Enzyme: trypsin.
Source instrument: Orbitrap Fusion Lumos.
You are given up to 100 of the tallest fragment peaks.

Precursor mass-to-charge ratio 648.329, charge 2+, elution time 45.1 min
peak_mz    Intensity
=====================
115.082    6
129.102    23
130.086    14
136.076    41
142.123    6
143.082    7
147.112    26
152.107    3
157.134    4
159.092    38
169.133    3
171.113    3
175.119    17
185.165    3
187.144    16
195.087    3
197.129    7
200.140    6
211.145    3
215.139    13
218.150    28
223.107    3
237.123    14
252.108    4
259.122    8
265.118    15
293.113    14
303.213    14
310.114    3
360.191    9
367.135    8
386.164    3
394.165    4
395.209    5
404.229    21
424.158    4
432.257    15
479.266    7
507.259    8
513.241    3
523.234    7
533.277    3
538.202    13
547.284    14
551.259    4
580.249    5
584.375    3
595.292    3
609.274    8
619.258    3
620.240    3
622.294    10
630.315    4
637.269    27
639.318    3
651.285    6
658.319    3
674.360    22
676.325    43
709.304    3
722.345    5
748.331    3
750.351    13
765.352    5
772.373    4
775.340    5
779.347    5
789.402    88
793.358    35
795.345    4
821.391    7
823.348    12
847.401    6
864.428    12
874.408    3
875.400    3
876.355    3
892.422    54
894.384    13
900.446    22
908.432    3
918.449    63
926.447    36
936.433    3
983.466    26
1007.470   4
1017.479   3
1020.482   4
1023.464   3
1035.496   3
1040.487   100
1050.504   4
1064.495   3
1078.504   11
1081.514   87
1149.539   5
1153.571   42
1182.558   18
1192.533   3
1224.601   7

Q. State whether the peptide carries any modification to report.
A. No, there is none to report.

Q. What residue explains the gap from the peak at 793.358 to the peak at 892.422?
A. A residue mass of 99.068, that of valine (V), matches the observed gap of 99.064.

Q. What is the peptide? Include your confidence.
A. AAIGGHDGNVWAK
Confidence: 0.99

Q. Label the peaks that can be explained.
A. 129.102 is y1-H2O; 130.086 is y1-NH3; 143.082 is b2; 147.112 is y1; 159.092 is Imm-W; 171.113 is internal IG; 195.087 is internal GH; 200.140 is y2-H2O; 218.150 is y2; 252.108 is internal GGH; 310.114 is internal GHD; 367.135 is internal GGHD; 386.164 is internal DGNV; 404.229 is y3; 424.158 is internal HDGN; 622.294 is b7; 639.318 is precursor-H2O(2+); 674.360 is y6; 775.340 is b9-H2O; 793.358 is b9; 864.428 is a10; 874.408 is b10-H2O; 875.400 is b10-NH3; 892.422 is b10; 908.432 is y8-H2O; 926.447 is y8; 983.466 is y9; 1023.464 is y10-NH3; 1040.487 is y10; 1050.504 is a11; 1078.504 is b11; 1149.539 is b12; 1153.571 is y11; 1224.601 is y12

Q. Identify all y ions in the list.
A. y1, y2, y3, y6, y8, y9, y10, y11 and y12.

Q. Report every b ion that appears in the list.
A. b2, b7, b9, b10, b11 and b12.

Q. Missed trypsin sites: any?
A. Zero missed sites.

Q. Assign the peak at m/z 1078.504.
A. The peak at m/z 1078.504 is assigned to b11, which represents the first 11 residues (AAIGGHDGNVW), charge 1+.